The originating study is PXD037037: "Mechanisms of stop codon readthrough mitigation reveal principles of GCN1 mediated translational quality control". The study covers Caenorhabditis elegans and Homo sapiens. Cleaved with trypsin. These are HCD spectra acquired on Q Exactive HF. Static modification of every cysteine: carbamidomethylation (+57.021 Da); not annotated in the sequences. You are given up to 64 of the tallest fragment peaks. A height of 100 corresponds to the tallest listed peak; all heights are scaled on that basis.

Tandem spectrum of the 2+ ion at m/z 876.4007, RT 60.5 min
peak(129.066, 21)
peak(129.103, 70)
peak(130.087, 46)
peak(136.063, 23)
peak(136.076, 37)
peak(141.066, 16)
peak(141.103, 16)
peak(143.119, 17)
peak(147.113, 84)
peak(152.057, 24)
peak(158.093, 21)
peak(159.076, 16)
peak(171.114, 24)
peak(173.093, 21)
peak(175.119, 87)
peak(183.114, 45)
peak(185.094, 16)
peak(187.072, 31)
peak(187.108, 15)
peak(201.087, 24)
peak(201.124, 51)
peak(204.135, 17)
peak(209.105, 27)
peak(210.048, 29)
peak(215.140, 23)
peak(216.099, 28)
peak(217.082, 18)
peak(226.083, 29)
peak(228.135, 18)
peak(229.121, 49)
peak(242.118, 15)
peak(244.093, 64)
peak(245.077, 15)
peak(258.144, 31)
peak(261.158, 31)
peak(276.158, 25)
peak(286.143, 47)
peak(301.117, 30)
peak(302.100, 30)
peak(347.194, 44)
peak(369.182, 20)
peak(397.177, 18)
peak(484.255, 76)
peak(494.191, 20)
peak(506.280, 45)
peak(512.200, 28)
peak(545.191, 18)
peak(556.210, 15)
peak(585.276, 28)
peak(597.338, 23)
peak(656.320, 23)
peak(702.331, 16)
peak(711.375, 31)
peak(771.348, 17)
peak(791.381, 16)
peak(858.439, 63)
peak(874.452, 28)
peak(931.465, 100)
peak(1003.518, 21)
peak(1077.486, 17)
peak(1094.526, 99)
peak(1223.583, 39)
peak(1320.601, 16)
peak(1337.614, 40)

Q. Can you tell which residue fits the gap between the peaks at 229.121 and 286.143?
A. Peak-to-peak difference 57.022; matches glycine (G), residue mass 57.021.

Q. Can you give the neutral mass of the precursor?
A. (m/z − 1.00728) × 2 = 1750.787 Da.

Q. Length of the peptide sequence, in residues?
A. Residue count: 15.

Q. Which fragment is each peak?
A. 129.103 is y1-H2O; 130.087 is y1-NH3; 136.076 is immonium Y; 147.113 is y1; 159.076 is int. GE-CO; 173.093 is int. AE-CO; 187.072 is int. GE; 201.087 is int. AE; 201.124 is a2; 209.105 is int. HA; 216.099 is int. EN-CO; 226.083 is int. EN-H2O; 228.135 is int. NL; 229.121 is b2; 244.093 is int. EN; 258.144 is a3; 276.158 is y2; 286.143 is b3; 301.117 is int. GEN; 302.100 is int. N(deam)GE; 347.194 is y3; 397.177 is b4-H2O; 484.255 is y4; 512.200 is b5-NH3; 597.338 is y5; 711.375 is y6; 874.452 is y7; 931.465 is y8; 1077.486 is y9-NH3; 1094.526 is y9; 1223.583 is y10; 1320.601 is y11-NH3; 1337.614 is y11

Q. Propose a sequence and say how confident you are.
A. LN(deam)GENEYGYNLHAEK (95%)

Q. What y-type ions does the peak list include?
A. y1, y2, y3, y4, y5, y6, y7, y8, y9, y10 and y11.

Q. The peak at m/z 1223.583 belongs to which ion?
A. m/z 1223.583 is labelled y10, which refers to the last 10 residues (EYGYNLHAEK), charge 1+.